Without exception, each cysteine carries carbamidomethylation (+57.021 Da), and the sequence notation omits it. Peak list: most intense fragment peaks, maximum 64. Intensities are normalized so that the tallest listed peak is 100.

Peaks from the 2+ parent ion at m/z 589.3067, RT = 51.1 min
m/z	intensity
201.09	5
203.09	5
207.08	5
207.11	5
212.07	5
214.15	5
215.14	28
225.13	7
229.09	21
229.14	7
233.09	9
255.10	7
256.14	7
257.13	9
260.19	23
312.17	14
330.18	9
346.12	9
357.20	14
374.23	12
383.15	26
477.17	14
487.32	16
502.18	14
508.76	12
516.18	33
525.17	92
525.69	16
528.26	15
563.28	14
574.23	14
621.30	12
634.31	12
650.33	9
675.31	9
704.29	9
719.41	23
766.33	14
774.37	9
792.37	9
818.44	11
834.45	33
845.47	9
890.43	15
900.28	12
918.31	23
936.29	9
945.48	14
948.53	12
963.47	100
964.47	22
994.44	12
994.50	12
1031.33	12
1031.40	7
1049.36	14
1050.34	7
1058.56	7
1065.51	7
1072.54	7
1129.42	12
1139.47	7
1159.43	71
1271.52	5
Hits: {"TIEDTMINIK": "very high, 99%"}
PTMs: none | Monoisotopic mass: 1176.6060 Da | Precursor error: -6.1 ppm | Explained intensity: 26% | Backbone bonds with an ion: 6 of 9 | Observed mass: 1176.599 Da
Annotated peaks:
y8 963.47
y7 834.45
b2 215.14
y6 719.41
y2 260.19
y4 487.32
y8-H2O 945.48
y3 374.23
int. EDT 346.12
y9-H2O 1058.56

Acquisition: The biological material was derived from Oncorhynchus mykiss. Conditions of this sample: material: posterior intestinal mucosa; treatment: Yersinia ruckeri biotype 2 (A7959-11) bath exposure; time: 3 days post exposure; extract: FASP tryptic digest. Proteolytic enzyme: trypsin. The mass spectrometer was TripleTOF 5600.